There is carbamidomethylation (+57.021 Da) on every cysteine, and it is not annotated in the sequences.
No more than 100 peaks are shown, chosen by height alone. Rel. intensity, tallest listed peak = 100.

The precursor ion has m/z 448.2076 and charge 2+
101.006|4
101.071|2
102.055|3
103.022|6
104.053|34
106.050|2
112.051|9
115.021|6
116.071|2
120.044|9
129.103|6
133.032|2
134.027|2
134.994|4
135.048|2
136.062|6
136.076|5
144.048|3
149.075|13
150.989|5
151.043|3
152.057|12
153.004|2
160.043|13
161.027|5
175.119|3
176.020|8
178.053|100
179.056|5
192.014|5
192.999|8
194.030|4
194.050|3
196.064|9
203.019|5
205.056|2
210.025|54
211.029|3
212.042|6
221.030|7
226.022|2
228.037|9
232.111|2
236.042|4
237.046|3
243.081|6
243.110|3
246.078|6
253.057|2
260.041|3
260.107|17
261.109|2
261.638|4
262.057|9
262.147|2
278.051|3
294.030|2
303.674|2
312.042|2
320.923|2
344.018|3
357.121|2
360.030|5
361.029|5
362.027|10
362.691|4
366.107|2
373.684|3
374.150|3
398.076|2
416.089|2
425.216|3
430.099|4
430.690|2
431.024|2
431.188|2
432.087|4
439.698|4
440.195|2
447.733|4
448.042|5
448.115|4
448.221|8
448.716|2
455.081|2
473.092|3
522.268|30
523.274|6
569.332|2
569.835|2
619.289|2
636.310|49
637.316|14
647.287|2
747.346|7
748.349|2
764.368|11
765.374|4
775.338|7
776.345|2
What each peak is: 175.12: y1 | 425.22: y3 | 522.27: y4 | 261.64: y4++ | 636.31: y5 | 764.37: y6 | 260.11: b2 | 374.15: b3 | 619.29: y5-NH3 | 747.35: y6-NH3 | 373.68: y6-H2O++ | 243.08: b2-NH3 | 357.12: b3-NH3 | 232.11: a2 | 439.70: parent-NH3++ | 101.07: Q immonium | 104.05: M immonium | 136.08: Y immonium | 261.11: b2 isotope | 440.20: parent-NH3++ isotope | 523.27: y4 isotope | 637.32: y5 isotope | 748.35: y6-NH3 isotope | 765.37: y6 isotope
Leading candidate: MQNPYSR (0.99)
Modifications: none; Calculated mass: 894.4018 Da; Error: -1.3 ppm; Share of listed intensity explained: 31%; Backbone bonds with an ion: 5 of 6; Protein's organism: Homo sapiens; Order not shown by the fragments: Y5-S6

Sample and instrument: Sample origin: Homo sapiens. Recorded for this sample: genotype: PCSK1 and PCSK2 double knockout. Digestion enzyme: trypsin. Instrument of acquisition: Orbitrap Exploris 480.